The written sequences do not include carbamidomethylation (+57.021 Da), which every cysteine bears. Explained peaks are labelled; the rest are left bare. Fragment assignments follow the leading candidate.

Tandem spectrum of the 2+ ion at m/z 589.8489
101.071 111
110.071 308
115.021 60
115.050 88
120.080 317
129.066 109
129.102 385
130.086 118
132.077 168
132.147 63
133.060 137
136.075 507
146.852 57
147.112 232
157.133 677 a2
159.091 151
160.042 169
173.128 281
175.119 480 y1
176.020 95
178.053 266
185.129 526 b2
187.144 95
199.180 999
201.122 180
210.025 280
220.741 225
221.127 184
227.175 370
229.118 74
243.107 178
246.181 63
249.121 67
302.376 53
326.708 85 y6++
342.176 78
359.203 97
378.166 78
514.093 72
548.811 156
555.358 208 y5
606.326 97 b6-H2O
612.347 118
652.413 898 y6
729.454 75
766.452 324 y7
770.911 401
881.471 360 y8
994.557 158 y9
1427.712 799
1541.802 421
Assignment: AIIDNPPAVIR
Assignment confidence: secure
Chemical formula: C53H91N15O15 | Calculated mass: 1177.6819 Da | Mass error: +1.1 ppm | Share of listed intensity explained: 31% | Backbone bonds with an ion: 6 of 10 | Measured neutral mass: 1177.683 Da | Order not fixed by the main ion series: A1-I2, P7-I10

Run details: Digestion of the proteins employed trypsin. The experiment used Orbitrap Fusion as its mass spectrometer. The peak lists were processed by MaxQuant, which moves fragments of known charge to their 1+ m/z.